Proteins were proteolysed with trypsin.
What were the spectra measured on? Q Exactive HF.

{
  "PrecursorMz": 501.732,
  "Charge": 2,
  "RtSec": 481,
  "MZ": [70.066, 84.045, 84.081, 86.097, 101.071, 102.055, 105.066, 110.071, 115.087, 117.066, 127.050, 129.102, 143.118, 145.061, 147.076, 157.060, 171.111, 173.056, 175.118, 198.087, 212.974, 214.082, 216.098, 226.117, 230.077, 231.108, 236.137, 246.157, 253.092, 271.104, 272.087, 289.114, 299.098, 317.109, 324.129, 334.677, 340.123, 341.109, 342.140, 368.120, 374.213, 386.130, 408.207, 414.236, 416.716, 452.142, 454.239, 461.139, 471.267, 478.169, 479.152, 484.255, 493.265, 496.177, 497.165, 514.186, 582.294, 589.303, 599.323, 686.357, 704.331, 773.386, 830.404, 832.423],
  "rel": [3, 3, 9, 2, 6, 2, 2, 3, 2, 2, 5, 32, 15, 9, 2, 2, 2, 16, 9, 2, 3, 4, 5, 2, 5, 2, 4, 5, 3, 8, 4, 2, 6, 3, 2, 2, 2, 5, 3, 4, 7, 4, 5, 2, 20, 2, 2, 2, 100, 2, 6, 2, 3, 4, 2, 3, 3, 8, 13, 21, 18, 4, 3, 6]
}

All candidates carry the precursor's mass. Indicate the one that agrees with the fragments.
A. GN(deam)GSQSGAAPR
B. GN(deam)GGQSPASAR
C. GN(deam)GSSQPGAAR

Option C. The counts of b and y ions that match are 9 for A, 6 for B and 12 for C.

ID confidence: almost certain, 98%
What each peak is: [(175.118, "y1"), (246.157, "y2"), (374.213, "y4"), (471.267, "y5"), (236.137, "y5 2+"), (599.323, "y6"), (686.357, "y7"), (773.386, "y8"), (830.404, "y9"), (173.056, "b2"), (230.077, "b3"), (317.109, "b4"), (454.239, "y5-NH3"), (582.294, "y6-NH3"), (334.677, "y7-H2O 2+"), (299.098, "b4-H2O"), (386.130, "b5-H2O"), (514.186, "b6-H2O"), (145.061, "a2"), (289.114, "a4"), (198.087, "internal SQ-H2O"), (216.098, "internal SQ"), (226.117, "internal QP"), (70.066, "P immonium"), (84.045, "Q-NH3 immonium"), (101.071, "Q immonium")]